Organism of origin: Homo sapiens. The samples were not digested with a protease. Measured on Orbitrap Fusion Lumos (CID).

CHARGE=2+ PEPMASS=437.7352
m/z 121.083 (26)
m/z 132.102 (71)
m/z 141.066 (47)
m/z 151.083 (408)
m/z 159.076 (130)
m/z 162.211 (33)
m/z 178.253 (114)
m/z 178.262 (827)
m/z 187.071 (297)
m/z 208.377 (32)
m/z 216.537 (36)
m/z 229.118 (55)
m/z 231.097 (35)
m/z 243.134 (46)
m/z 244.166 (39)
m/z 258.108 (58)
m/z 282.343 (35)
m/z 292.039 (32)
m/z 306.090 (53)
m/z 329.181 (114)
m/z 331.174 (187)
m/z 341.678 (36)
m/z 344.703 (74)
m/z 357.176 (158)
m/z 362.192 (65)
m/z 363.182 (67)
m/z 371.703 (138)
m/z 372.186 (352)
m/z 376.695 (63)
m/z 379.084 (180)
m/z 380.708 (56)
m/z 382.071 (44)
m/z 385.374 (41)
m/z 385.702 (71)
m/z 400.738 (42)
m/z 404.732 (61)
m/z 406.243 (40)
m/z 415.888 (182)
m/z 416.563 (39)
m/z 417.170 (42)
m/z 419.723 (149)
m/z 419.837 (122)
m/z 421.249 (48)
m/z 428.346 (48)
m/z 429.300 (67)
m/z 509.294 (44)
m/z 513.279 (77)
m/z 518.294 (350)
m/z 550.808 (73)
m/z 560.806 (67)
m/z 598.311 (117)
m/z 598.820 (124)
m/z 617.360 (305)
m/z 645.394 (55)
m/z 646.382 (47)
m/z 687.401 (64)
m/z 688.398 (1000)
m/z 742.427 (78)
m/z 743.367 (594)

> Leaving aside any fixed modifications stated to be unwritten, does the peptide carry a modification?
No modification to report.

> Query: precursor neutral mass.
Mass (neutral) 873.456 Da, computed as (m/z − 1.00728) × 2.

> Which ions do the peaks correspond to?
{"132.102": "y1", "159.076": "a2", "187.071": "b2", "231.097": "int TE", "243.134": "y2-H2O", "258.108": "b3", "329.181": "a4", "344.703": "y6++", "357.176": "b4", "362.192": "y3", "363.182": "b7-H2O++", "372.186": "b7++", "513.279": "b5", "518.294": "y4", "617.360": "y5", "688.398": "y6", "743.367": "b7"}

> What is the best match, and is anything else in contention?
GEAVRTEL (near certain)

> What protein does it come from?
Protein tweety homolog 1 (TTYH1, Q9H313), residues 148 to 155.

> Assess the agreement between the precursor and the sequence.
Theoretical m/z 437.7351; mass error +0.3 ppm.

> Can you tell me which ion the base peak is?
m/z 688.398 = y6; the last 6 residues (AVRTEL), charge 1+.

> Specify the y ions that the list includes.
y1, y3, y4, y5 and y6.